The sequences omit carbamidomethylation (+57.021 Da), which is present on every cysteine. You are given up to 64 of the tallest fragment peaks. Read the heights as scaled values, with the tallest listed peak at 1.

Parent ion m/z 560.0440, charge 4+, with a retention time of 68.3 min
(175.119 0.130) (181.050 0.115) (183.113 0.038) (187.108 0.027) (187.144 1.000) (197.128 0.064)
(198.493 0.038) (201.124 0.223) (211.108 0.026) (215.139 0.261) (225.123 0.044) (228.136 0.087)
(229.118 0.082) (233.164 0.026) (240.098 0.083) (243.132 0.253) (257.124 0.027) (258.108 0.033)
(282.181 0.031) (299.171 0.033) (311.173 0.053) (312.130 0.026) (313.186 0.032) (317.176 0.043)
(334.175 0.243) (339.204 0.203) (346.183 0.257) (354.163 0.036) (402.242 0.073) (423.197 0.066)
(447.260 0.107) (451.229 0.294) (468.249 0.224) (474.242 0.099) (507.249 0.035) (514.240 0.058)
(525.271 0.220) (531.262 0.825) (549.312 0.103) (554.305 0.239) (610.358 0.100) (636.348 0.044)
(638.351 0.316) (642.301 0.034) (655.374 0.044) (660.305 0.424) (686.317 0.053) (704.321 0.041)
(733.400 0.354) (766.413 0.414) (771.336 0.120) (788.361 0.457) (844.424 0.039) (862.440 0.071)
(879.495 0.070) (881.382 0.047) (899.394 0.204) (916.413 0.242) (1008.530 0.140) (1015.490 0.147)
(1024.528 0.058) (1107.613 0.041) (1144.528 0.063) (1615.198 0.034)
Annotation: y1 +R 175.119, y3 +GN 346.183, y4 +Q 474.242, y5 +G 531.262, y6 +E 660.305, y7 +Q 788.361, y8 +Q 916.413, y9 +V 1015.490, y10 +E 1144.528, b2 +TI 215.139, y5-NH3 514.240, y6-H2O 642.301, y7-NH3 771.336, y8-NH3 899.394, b2-H2O 197.128, a2 187.144, internal-EV-CO 201.124, internal-EV-H2O 211.108, internal-LE-H2O 225.123, internal-VQ 228.136, internal-EV 229.118, internal-QE-H2O 240.098, internal-LE 243.132, internal-QQ 257.124, internal-QE 258.108, internal-GLQ 299.171, internal-IPQ 339.204, internal-PQLEGL 638.351
Candidates:
1. TIPQLEGLQIEVQQEGQGNR (99%)
Elemental formula: C94H157N29O34 | Theoretical neutral mass: 2236.1448 Da | Backbone bonds with an ion: 10 of 19 | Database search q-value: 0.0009 | Organism: Sordaria macrospora | Observed mass: 2236.147 Da

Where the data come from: Sample origin: Sordaria macrospora. Recorded for this sample: strain: R19027 (wild type); genotype: wild type; genome: PRJNA391581; material: mycelium; time: 7 days; medium: BMM liquid medium; method: trypsin digestion, pH 8. The digesting enzyme was trypsin.